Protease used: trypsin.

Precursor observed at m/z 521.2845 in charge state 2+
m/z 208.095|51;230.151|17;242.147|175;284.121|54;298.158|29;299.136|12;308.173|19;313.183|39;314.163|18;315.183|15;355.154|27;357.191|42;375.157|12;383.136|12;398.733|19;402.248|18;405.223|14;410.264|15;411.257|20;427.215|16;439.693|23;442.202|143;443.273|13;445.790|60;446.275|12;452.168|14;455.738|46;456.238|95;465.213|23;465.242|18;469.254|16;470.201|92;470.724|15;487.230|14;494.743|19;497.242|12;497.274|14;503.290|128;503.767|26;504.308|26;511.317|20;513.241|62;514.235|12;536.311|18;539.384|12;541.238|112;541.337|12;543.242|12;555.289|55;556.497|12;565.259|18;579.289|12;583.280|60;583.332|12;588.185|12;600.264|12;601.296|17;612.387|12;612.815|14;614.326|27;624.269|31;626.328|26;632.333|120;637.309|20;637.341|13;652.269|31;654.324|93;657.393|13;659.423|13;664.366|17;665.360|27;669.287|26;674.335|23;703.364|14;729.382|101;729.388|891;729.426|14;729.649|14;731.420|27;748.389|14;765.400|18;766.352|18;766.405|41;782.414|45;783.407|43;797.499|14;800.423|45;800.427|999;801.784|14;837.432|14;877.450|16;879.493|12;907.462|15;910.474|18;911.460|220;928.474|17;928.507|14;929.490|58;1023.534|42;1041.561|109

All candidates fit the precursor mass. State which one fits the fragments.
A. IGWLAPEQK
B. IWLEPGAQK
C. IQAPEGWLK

C - IQAPEGWLK. For the b and y ions, the match counts are 2 for A, 1 for B and 8 for C.

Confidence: 0.99
What each peak is: {"b2": 242.147, "int PEG": 284.121, "b3": 313.183, "y3": 446.275, "y8-H2O++": 455.738, "y8-NH3++": 456.238, "int PEGW": 470.201, "y4": 503.290, "int PEGWL": 583.280, "y5-H2O": 614.326, "y5": 632.333, "y6": 729.388, "y7-H2O": 782.414, "y7-NH3": 783.407, "y7": 800.427, "b8-H2O": 877.450, "y8-H2O": 910.474, "y8-NH3": 911.460, "y8": 928.474, "precursor": 1041.561}